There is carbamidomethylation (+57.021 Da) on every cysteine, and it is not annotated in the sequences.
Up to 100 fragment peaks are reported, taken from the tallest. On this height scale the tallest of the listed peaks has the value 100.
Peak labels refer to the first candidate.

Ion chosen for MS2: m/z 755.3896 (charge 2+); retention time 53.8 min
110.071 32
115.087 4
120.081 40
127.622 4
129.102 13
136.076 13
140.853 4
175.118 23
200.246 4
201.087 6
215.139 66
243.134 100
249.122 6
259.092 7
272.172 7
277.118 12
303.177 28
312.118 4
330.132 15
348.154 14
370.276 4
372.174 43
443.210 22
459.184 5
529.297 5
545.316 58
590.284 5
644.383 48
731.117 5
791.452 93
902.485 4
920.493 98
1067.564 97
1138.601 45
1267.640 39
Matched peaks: 175.118 = y1 | 303.177 = y2 | 545.316 = y3 | 644.383 = y4 | 791.452 = y5 | 920.493 = y6 | 1067.564 = y7 | 1138.601 = y8 | 1267.640 = y9 | 243.134 = b2 | 372.174 = b3 | 443.210 = b4 | 590.284 = b5 | 902.485 = y6-H2O | 215.139 = a2 | 201.087 = internal-EA | 249.122 = internal-FE-CO | 259.092 = internal-EE | 277.118 = internal-FE | 312.118 = internal-EEA-H2O | 330.132 = internal-EEA | 348.154 = internal-EAF | 120.081 = immonium F
Possible peptides: {"LEEAFEFVK[GG]QR": 0.99}
Calculated monoisotopic mass: 1508.7623 Da; Precursor mass error: +1.5 ppm; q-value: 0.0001; Organism: Mus musculus; Neutral mass: 1508.765 Da

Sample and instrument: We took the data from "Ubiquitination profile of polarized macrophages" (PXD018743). The sample originates from Mus musculus. Sample conditions: material: macrophages; treatment: interleukin-4; extract: K-ε-GG ubiquitin remnant peptide enrichment. The protease here was trypsin. Instrument used: Q Exactive. Fragmentation used: HCD.